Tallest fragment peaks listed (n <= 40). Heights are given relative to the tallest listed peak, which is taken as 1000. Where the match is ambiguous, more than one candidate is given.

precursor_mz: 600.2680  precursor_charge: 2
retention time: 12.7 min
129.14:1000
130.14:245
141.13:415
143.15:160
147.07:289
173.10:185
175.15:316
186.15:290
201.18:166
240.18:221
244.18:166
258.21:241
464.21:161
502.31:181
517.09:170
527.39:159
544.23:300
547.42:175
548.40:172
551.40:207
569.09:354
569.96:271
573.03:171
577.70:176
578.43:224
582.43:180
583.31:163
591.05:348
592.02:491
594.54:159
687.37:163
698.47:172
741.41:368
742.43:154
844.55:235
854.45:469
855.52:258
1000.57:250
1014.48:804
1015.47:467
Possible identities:
1) (cam)-KC(cam)LYNC(cam)ER [75%]
2) K(cam)C(cam)LYNC(cam)ER [15%]
Protein: Uncharacterized protein (A0A913XE27) | Residues: 181-188 | Species: Exaiptasia diaphana | Neutral mass: 1198.521 Da
Peak assignments, assuming the first: 175.15 [y1]; 186.15 [b1]; 464.21 [y3]; 578.43 [y4]; 591.05 [prec-H2O++]; 741.41 [y5]; 742.43 [y5 13C]; 854.45 [y6]; 855.52 [y6 13C]; 1014.48 [y7]; 1015.47 [y7 13C]

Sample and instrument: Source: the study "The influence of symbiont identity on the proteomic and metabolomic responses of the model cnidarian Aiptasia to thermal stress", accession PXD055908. Taxon: Exaiptasia diaphana. Host fraction separated from symbionts by centrifugation, freeze-dried; proteins from metabolite-extraction pellet by filter-aided prep (SDC, reduction, alkylation, trypsin), C18 desalting; nanoLC C18 gradient, Orbitrap Fusion Lumos DDA top-20 HCD, ion-trap MS2. Conditions of this sample: material: host tissue fraction (symbionts removed). Digested with trypsin. MS/MS on Orbitrap Fusion Lumos, fragmentation by HCD. The fragment scans are low resolution (about ±0.5 m/z).